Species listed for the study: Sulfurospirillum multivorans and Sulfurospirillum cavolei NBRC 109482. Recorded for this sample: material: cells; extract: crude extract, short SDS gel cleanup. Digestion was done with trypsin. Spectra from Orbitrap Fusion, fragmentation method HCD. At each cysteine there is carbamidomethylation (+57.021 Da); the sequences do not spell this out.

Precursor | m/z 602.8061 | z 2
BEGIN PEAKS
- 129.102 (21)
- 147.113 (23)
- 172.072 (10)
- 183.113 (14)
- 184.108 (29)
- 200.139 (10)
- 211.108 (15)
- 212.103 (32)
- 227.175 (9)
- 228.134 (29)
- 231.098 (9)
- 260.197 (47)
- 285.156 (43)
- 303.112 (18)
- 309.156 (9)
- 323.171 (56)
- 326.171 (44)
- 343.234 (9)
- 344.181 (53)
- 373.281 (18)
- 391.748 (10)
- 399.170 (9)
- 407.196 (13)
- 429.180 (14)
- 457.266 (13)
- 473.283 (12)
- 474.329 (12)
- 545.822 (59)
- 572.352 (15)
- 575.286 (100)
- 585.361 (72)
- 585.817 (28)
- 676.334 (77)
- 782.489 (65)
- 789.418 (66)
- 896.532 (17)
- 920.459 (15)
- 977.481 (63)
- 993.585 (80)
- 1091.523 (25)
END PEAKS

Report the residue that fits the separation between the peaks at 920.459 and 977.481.
The separation is 57.022, consistent with glycine (G) at residue mass 57.021.

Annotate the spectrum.
129.102 y1-H2O+ | 147.113 y1+ | 200.139 a2+ | 211.108 b2-NH3+ | 228.134 b2+ | 285.156 b3+ | 303.112 NGM internal | 399.170 b4-NH3+ | 407.196 y3+ | 429.180 PAME internal | 575.286 y5+ | 676.334 y6+ | 789.418 y7+ | 920.459 y8+ | 977.481 y9+ | 1091.523 y10+

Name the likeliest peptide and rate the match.
- INGMITPAMEK, confident
Further peaks fit a co-eluting peptide: NPPNPIVLNAR/2 at m/z 602.84, with 212.103 b2+ | 309.156 b3+ | 473.283 y4+ | 572.352 y5+ | 782.489 y7+ | 896.532 y8+ | 993.585 y9+